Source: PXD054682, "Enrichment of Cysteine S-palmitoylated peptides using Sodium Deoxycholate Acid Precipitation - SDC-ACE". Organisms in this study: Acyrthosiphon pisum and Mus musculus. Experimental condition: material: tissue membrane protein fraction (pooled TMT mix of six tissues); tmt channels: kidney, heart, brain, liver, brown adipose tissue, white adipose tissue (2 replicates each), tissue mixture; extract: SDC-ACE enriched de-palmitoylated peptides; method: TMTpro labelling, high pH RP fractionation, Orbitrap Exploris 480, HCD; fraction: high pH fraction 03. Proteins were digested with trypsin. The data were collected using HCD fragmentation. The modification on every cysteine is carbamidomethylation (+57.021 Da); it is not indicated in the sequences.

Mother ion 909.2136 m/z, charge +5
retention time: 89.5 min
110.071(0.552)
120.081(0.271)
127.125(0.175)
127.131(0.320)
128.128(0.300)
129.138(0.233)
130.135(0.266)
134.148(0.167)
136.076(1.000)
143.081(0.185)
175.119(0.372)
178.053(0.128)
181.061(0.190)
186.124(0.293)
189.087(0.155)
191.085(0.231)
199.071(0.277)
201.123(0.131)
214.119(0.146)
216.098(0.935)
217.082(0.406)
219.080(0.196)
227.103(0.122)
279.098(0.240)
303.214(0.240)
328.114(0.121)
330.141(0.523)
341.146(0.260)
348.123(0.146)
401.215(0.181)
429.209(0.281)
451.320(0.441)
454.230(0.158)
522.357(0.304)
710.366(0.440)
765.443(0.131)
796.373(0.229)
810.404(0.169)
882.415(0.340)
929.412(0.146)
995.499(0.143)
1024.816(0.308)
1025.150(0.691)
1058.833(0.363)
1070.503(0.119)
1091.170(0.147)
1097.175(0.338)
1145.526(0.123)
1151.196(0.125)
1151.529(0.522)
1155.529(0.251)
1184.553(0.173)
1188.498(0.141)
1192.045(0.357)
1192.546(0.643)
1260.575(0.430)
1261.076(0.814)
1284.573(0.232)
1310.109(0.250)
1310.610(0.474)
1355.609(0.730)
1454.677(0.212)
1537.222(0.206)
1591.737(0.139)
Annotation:
175.119 y1
303.214 y2
710.366 y5
882.415 y7
995.499 y8
1155.529 y9
1284.573 y10
1355.609 y11
1454.677 y12
1591.737 y13
796.373 y13^2+
1192.045 y21^2+
1260.575 y22^2+
1310.109 y23^2+
1024.816 y27^3+
1151.196 y30^3+
216.098 b2
330.141 b3
429.209 b4
199.071 b2-NH3
401.215 a4
186.124 internal-NV-CO
189.087 internal-ES-CO
191.085 internal-SM-CO
214.119 internal-NV
217.082 internal-ES
219.080 internal-SM
227.103 internal-PE
279.098 internal-YD
341.146 internal-PEN
348.123 internal-SME
454.230 internal-PENI
110.071 Imm-H
120.081 Imm-F
136.076 Imm-Y
1025.150 y27^3+ iso1
1192.546 y21^2+ iso1
1261.076 y22^2+ iso1
1310.610 y23^2+ iso1
Best candidate: SQNVSMESEVYDTPENIVHGSGSQLFDHVAECLGDFMEKR
Conf.: 90%
Mods: only the fixed ones | Calculated mass: 4541.0210 Da | Mass error: +2.3 ppm | Bonds covered: 18 of 39 | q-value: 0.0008